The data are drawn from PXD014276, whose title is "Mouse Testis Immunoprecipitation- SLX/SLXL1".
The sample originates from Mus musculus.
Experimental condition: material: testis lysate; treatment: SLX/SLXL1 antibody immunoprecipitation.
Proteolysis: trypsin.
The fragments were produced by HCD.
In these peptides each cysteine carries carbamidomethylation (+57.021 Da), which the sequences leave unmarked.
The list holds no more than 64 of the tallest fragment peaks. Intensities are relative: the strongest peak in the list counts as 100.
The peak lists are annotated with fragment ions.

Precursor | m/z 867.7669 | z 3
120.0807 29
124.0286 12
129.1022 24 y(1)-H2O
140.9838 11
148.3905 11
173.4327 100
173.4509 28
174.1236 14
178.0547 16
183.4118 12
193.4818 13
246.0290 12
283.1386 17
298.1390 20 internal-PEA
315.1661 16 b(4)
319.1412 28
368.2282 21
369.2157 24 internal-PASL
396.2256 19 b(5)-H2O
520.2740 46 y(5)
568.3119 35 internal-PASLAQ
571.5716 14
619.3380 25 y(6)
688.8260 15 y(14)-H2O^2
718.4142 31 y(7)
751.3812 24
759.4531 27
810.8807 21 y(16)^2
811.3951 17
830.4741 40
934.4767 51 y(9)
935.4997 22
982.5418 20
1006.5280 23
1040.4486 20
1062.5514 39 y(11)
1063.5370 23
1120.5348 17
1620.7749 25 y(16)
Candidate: GIGSVPASLAQPEATCGASEVVTSGQK
Posterior probability: 90%
Also possible: none close
Calculated mass: 2600.2752 Da | Source protein: Centrosomal protein of 120 kDa (Cep120, Q7TSG1) | Protein positions: 421-447 | Species: Mus musculus | Measured neutral mass: 2600.279 Da